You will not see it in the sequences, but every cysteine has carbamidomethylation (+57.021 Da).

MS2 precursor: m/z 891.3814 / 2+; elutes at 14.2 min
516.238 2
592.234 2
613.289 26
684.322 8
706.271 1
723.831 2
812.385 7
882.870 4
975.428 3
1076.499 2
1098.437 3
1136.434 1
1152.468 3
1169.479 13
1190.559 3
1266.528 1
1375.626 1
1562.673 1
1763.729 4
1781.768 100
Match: GYDAGQNTYQAPPEDR
Match probability: 99%
Mods: none
Molecular formula: C75H108N22O29
Mass error: -9.5 ppm
Matched intensity: 94%
Backbone bonds with an ion: 8 of 15
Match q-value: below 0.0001
Taxon: Periconia digitata
Order not shown by the fragments: G1-D3, G5-Q6, T8-Y9, P13-R16
Identified fragments: 516.238 is y4, 613.289 is y5, 684.322 is y6, 812.385 is y7, 1076.499 is y9, 1375.626 is y12, 723.831 is y13++, 592.234 is b6, 706.271 is b7, 1098.437 is b10, 1169.479 is b11, 1266.528 is b12, 1152.468 is b11-NH3, 882.870 is parent-NH3++, 1781.768 is parent

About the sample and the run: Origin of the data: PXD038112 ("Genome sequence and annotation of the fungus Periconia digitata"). The sample was obtained from Periconia digitata. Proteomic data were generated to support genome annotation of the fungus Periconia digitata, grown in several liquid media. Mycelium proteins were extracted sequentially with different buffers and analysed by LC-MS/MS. The sample: strain: Y3 (CNCM I-4278); material: mycelium. Protein cleavage by trypsin. Which instrument? timsTOF Pro.